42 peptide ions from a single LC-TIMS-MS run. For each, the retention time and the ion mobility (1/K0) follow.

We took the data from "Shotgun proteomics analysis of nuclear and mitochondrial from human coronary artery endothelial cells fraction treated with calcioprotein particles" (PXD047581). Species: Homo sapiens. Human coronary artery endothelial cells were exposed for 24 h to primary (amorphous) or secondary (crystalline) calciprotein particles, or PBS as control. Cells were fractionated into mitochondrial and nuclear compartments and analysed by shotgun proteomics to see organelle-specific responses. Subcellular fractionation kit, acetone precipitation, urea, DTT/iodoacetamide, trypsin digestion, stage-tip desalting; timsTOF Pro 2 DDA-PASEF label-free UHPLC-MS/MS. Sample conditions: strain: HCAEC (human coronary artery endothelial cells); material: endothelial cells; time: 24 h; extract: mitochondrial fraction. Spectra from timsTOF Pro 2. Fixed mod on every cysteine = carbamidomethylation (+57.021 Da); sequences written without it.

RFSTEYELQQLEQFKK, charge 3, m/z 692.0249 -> 1/K0 0.896, RT 31.0 min
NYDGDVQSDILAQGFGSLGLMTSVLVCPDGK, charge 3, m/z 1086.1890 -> 1/K0 1.262, RT 53.5 min
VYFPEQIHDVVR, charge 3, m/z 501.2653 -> 1/K0 0.805, RT 30.0 min
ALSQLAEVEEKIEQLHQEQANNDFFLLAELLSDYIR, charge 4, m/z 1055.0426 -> 1/K0 1.187, RT 54.0 min
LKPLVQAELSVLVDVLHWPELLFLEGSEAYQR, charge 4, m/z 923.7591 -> 1/K0 1.137, RT 54.5 min
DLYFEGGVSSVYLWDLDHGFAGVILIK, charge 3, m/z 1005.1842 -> 1/K0 1.248, RT 53.1 min
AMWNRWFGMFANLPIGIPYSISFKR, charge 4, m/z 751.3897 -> 1/K0 0.979, RT 52.4 min
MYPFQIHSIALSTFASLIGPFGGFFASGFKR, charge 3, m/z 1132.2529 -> 1/K0 1.299, RT 54.0 min
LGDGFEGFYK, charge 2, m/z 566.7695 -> 1/K0 0.870, RT 29.9 min
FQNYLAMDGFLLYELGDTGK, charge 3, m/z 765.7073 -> 1/K0 1.017, RT 52.2 min
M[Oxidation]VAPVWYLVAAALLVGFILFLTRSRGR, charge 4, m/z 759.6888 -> 1/K0 1.025, RT 54.8 min
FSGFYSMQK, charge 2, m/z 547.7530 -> 1/K0 0.860, RT 22.8 min
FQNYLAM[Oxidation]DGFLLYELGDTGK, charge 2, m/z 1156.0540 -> 1/K0 1.261, RT 50.4 min
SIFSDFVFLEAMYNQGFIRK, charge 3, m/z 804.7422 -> 1/K0 1.038, RT 52.6 min
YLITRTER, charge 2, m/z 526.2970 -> 1/K0 0.860, RT 15.6 min
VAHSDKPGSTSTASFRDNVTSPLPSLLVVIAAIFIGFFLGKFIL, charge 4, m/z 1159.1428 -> 1/K0 1.105, RT 54.9 min
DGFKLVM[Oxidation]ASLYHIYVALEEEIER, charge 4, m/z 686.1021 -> 1/K0 0.916, RT 53.9 min
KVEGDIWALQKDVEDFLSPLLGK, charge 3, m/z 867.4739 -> 1/K0 1.006, RT 52.8 min
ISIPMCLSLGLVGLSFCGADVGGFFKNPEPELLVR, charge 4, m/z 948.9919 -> 1/K0 1.145, RT 53.8 min
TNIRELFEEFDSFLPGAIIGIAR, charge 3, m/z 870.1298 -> 1/K0 0.975, RT 54.1 min
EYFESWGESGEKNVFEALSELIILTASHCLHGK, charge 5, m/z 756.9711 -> 1/K0 0.957, RT 53.4 min
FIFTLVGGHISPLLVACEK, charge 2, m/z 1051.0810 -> 1/K0 1.290, RT 48.3 min
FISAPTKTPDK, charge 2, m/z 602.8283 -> 1/K0 0.909, RT 12.0 min
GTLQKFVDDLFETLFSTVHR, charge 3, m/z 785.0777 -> 1/K0 0.995, RT 54.3 min
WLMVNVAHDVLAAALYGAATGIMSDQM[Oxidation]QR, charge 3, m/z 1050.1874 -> 1/K0 1.284, RT 53.5 min
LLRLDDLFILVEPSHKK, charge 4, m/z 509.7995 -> 1/K0 0.775, RT 45.9 min
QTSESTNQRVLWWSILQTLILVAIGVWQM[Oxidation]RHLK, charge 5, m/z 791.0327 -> 1/K0 0.968, RT 54.5 min
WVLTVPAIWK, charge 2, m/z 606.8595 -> 1/K0 0.898, RT 48.4 min
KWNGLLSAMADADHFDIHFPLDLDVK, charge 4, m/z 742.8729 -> 1/K0 0.951, RT 50.7 min
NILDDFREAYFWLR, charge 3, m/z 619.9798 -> 1/K0 0.864, RT 51.9 min
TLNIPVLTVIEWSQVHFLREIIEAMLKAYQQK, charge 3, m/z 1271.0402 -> 1/K0 1.456, RT 54.5 min
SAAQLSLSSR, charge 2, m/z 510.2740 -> 1/K0 0.821, RT 14.0 min
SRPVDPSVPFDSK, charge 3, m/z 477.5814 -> 1/K0 0.761, RT 18.1 min
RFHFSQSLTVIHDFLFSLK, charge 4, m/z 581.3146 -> 1/K0 0.879, RT 48.1 min
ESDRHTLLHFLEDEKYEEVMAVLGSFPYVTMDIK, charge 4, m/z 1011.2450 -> 1/K0 1.145, RT 51.9 min
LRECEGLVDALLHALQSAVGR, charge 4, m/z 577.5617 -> 1/K0 0.839, RT 52.4 min
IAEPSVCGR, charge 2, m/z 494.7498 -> 1/K0 0.793, RT 12.3 min
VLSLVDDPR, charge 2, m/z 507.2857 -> 1/K0 0.863, RT 23.1 min
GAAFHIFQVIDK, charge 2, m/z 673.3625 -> 1/K0 0.959, RT 29.2 min
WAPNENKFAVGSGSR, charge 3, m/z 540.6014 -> 1/K0 0.804, RT 17.2 min
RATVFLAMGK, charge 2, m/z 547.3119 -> 1/K0 0.864, RT 20.0 min
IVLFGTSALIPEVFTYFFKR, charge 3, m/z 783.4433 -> 1/K0 1.028, RT 54.3 min